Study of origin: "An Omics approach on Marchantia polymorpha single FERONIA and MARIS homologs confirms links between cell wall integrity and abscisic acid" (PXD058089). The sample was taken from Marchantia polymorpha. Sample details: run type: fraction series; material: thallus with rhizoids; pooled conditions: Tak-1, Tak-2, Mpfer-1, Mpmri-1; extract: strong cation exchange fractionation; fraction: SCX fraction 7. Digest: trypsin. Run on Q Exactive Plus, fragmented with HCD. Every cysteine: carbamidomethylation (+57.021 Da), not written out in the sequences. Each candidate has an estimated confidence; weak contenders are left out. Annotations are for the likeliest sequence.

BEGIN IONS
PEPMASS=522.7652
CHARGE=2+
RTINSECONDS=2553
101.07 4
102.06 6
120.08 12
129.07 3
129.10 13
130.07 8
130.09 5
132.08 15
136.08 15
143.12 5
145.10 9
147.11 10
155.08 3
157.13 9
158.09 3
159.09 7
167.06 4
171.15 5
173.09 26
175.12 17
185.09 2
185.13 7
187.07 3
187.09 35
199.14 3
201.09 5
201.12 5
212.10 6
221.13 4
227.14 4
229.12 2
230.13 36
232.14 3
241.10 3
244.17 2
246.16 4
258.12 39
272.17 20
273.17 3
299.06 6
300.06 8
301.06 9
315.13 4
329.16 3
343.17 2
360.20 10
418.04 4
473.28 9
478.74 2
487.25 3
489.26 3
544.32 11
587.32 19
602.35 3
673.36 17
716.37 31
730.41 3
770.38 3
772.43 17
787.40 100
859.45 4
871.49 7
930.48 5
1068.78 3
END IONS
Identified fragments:
  175.12 y1+
  246.16 y2+
  360.20 y3+
  473.28 y4+
  587.32 y5+
  716.37 y6+
  787.40 y7+
  487.25 y8++
  258.12 b2+
  329.16 b3+
  158.09 y1-NH3+
  343.17 y3-NH3+
  770.38 y7-NH3+
  478.74 y8-NH3++
  230.13 a2+
  173.09 int AE-CO
  201.09 int AE
  315.13 int AEN
  102.06 E immonium
  159.09 W immonium
Putative IDs:
1) AWAENINAR | confident, 99%
PTMs: none | Theoretical neutral mass: 1043.5148 Da | Error: +1.0 ppm | Share of listed intensity explained: 51% | Bond coverage: 8 of 8 | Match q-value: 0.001